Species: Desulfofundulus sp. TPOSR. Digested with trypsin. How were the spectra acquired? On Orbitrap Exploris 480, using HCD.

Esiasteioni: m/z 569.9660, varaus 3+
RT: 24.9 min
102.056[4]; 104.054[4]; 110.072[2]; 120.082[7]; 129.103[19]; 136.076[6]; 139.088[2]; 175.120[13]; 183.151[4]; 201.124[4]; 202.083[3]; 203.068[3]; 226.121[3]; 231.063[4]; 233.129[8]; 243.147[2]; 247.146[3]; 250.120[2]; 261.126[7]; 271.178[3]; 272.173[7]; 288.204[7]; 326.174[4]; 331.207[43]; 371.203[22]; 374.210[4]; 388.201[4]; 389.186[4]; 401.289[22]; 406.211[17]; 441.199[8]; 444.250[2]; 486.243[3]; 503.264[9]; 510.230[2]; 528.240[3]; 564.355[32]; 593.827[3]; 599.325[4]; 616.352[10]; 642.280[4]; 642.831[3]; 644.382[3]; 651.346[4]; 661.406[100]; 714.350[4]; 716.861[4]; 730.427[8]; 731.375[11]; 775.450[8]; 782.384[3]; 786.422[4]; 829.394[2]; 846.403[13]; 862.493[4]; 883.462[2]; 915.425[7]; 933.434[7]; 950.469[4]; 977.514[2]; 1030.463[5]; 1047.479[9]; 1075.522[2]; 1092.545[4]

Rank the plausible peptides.
KNYPLDDSNPYIIR, 99%

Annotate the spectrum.
mz,ion
661.406,y5
331.207,y5++
564.355,y4
401.289,y3
406.211,b3
846.403,b7
175.120,y1
731.375,b6
616.352,b5
1047.479,b9
503.264,b4
441.199,int. PLDD
775.450,y6
233.129,int. YP-CO
933.434,b8
261.126,int. YP
288.204,y2
915.425,b8-H2O
136.076,immonium Y
1030.463,b9-NH3
231.063,int. DD
714.350,b6-NH3
374.210,int. YPL
326.174,int. PLD
389.186,b3-NH3
1092.545,y9
388.201,b3-H2O
642.280,int. PLDDSN
862.493,y7
599.325,b5-NH3
486.243,b4-NH3
644.382,y5-NH3
203.068,int. DS
271.178,y2-NH3
226.121,b2-NH3
642.831,y11-H2O++
202.083,int. SN
243.147,b2
977.514,y8
1075.522,y9-NH3

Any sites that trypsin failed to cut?
1 found, after K1.